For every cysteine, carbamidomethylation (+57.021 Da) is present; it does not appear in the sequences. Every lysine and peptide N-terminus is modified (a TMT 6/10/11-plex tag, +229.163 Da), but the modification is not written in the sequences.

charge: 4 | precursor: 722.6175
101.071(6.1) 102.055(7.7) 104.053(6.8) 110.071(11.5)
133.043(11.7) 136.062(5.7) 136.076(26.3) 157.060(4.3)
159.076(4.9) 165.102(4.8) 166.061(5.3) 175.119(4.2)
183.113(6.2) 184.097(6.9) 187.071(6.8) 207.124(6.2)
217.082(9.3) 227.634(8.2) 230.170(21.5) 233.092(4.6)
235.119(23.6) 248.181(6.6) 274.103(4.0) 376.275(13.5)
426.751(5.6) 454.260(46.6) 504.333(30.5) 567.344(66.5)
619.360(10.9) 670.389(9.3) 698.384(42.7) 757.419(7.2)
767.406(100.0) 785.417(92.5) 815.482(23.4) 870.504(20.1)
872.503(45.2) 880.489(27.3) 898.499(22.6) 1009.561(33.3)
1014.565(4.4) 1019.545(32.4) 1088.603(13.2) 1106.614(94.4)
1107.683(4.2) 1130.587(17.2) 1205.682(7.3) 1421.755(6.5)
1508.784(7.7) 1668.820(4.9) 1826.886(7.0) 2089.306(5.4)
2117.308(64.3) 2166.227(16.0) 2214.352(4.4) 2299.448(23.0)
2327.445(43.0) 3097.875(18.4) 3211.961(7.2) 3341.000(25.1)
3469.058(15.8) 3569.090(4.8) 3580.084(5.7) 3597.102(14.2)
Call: SHLMSLYSACSSEVPHGPVDQK
ID confidence: 99%
PTMs: only the fixed ones | Monoisotopic mass: 2886.4410 Da | Error: -0.0 ppm | Organism: Homo sapiens | Neutral mass: 2886.441 Da | Stretches of unproven order: S1-H2, S8-A9, S12-E13, P18-V19
Interpreted peaks:
101.071: immonium Q
102.055: immonium E
104.053: immonium M
110.071: immonium H
133.043: immonium C(cam)
136.076: immonium Y
159.076: int(SA)
207.124: int(PH-CO)
217.082: int(SE)
227.634: b2^2
230.170: cleaved tag
235.119: int(PH)
376.275: y1
454.260: b2
504.333: y2
567.344: b3
619.360: y3
670.389: a4
698.384: b4
757.419: a5
767.406: b5-H2O
785.417: b5
815.482: y5
870.504: a6
872.503: y6
880.489: b6-H2O
898.499: b6
1009.561: y7
1088.603: y8-H2O
1106.614: y8
1130.587: b8-H2O
1205.682: y9
1421.755: y11
1508.784: y12
1668.820: y13
1826.886: y15

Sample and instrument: The sample under study is from Homo sapiens. Conditions of this sample: material: esophageal biopsy; multiplexed: Barrett's esophagus, paired adjacent normal and non-Barrett's control biopsies. Protein cleavage by trypsin. Spectra were acquired on Q Exactive HF-X. Where isotope peaks gave a fragment's charge, it was converted to its singly charged m/z.